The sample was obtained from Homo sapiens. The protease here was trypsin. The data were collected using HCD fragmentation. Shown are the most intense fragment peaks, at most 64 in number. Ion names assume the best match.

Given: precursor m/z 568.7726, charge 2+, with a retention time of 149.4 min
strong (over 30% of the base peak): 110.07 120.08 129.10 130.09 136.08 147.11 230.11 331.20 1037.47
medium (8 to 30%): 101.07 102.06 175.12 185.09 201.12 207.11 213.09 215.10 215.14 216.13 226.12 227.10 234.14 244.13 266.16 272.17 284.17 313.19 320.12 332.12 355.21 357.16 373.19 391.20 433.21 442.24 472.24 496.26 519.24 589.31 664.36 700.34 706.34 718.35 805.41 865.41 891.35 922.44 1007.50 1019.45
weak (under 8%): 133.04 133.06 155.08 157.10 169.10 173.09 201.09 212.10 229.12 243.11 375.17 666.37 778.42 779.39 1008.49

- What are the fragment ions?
  immonium E: 102.06
immonium H: 110.07
immonium F: 120.08
y1-H2O: 129.10
y1-NH3: 130.09
y1: 147.11
b2: 215.10
a3: 244.13
y2-H2O: 266.16
y2: 284.17
N(deam)GF internal: 320.12
y3: 355.21
y7++: 433.21
y4: 442.24
y9++: 519.24
y5: 589.31
y6-H2O: 700.34
y6: 718.35
y7: 865.41
y8: 922.44
y9: 1037.47

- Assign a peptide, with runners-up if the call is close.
    VN(deam)GFEFSAHK 0.99
Apparently also in the isolation window: KDIDSFVPSK [z=2] - y2 234.14, y3 331.20, b4 472.24, y6 664.36, b6 706.34, y7 779.39, b7 805.41, y9 1007.50